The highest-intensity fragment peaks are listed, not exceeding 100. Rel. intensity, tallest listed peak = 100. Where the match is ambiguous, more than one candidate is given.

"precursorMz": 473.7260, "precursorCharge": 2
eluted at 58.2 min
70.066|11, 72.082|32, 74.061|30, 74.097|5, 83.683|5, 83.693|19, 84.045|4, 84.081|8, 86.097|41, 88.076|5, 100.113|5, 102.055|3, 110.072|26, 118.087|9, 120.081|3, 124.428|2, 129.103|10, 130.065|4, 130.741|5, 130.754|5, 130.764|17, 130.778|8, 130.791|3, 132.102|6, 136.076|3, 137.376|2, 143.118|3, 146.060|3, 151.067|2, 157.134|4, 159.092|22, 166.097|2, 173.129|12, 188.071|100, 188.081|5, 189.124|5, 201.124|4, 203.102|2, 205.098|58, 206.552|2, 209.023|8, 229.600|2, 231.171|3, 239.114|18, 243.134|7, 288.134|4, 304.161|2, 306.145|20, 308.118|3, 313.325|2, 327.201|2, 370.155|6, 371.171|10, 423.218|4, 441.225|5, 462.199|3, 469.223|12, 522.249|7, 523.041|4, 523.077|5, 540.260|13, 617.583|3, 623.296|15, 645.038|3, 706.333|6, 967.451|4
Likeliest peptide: HTMVATTW
Certainty: 0.99
Not ruled out: none in contention
PTMs: none | Calculated mass: 945.4378 Da | Precursor error: -0.4 ppm | Intensity explained: 40% | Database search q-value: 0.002 | Source protein: CMP-N-acetylneuraminate-beta-galactosamide-alpha-2,3-sialyltransferase 1 (ST3GAL1, Q11201) | Species: Homo sapiens | Neutral mass: 945.437 Da | Order not fixed by the main ion series: H1-T2
Peak assignments: 205.10 [y1], 306.15 [y2], 239.11 [b2], 370.16 [b3], 469.22 [b4], 540.26 [b5], 288.13 [y2-18], 522.25 [b5-18], 623.30 [b6-18], 441.23 [a4], 72.08 [V immonium], 74.06 [T immonium], 110.07 [H immonium], 159.09 [W immonium]

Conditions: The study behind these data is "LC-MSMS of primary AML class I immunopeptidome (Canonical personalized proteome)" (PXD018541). The sample derives from Homo sapiens. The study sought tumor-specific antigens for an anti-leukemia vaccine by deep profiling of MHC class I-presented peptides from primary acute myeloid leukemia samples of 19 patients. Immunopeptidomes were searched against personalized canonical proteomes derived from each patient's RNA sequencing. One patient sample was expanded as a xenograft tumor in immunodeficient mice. Conditions of this sample: material: leukemic blasts; clinical group: acute myeloid leukemia; extract: MHC class I peptides. The peptides went into the measurement without being digested by a protease. Instrument | Q Exactive HF.